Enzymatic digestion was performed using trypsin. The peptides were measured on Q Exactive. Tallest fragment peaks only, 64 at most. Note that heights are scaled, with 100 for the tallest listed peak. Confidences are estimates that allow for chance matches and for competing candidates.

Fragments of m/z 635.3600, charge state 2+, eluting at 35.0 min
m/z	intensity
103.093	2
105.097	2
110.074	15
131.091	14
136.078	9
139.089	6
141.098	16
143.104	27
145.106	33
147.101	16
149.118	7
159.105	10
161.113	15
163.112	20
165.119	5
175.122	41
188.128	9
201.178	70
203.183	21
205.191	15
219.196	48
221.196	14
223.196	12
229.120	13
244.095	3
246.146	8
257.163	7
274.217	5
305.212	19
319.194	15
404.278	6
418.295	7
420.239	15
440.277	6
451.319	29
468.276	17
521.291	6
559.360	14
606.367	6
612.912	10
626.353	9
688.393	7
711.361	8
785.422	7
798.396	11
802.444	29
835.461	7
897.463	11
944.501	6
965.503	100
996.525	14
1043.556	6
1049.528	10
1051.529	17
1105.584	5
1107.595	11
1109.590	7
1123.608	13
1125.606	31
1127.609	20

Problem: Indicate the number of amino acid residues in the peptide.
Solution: Residues: 8.

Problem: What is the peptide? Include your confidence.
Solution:
1. (+304.21)-YNESVVVR, 99%

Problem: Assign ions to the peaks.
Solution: {"136.078": "immonium Y", "175.122": "y1", "257.163": "y2-NH3", "305.212": "whole tag", "440.277": "a1", "468.276": "b1", "559.360": "y5", "626.353": "parent-H2O²⁺", "688.393": "y6", "711.361": "b3", "785.422": "y7-NH3", "798.396": "b4", "802.444": "y7", "897.463": "b5", "996.525": "b6"}

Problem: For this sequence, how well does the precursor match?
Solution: Taking 635.3589 as the calculated m/z, the error equals +1.8 ppm.

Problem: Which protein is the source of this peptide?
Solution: Sulfite reductase [ferredoxin], chloroplastic (Lalb_Chr01g0001011, A0A6A4R2J3, Lupinus albus), residues 534 to 541 (not unique: other genes encoding it, 3).

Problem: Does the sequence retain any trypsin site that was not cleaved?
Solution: Count: 0.

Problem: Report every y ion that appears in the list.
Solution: y1, y5, y6 and y7.